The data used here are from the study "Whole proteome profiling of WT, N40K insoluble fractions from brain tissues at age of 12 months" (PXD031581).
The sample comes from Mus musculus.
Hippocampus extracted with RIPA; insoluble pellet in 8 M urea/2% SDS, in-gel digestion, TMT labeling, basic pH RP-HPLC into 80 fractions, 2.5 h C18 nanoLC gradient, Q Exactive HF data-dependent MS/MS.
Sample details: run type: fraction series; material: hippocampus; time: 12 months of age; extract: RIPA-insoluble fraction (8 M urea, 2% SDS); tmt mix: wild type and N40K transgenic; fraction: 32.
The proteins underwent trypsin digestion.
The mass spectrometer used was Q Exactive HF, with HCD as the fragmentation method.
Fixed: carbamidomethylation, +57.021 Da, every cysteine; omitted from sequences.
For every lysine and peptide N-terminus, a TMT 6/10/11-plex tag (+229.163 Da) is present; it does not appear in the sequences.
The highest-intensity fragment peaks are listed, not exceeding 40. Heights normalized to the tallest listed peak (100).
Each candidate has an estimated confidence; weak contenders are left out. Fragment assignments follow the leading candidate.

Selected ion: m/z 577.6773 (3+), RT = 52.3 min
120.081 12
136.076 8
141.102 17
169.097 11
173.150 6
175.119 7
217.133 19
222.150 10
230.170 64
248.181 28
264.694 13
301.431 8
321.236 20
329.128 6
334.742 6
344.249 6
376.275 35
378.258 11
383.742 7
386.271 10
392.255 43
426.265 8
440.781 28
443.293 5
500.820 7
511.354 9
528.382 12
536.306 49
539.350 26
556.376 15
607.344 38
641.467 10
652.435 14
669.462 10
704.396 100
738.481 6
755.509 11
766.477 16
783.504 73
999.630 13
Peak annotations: y1+ at 376.28, y2+ at 536.31, y3+ at 607.34, y4+ at 704.40, b1+ at 386.27, b2+ at 443.29, b2++ at 222.15, b3+ at 556.38, b4+ at 669.46, b5+ at 783.50, b5++ at 392.26, b6++ at 440.78, b2-NH3+ at 426.27, b3-NH3+ at 539.35, b4-NH3+ at 652.44, b5-NH3+ at 766.48, b5-NH3++ at 383.74, a3+ at 528.38, a4+ at 641.47, a5+ at 755.51, PA-CO internal at 141.10, PA internal at 169.10, PAC internal at 329.13, imm F at 120.08, whole tag at 230.17
Leading candidate: RGIINPFPACK [99%]
Elemental formula: C73[13C]8H133N19[15N]2O18S
Mass error: +1.9 ppm
Intensity explained: 79%
Backbone bonds with an ion: 10 of 10
From protein: Kinesin-like protein KIF21A (Kif21a, Q9QXL2)
Protein's organism: Mus musculus
Precursor neutral mass: 1730.010 Da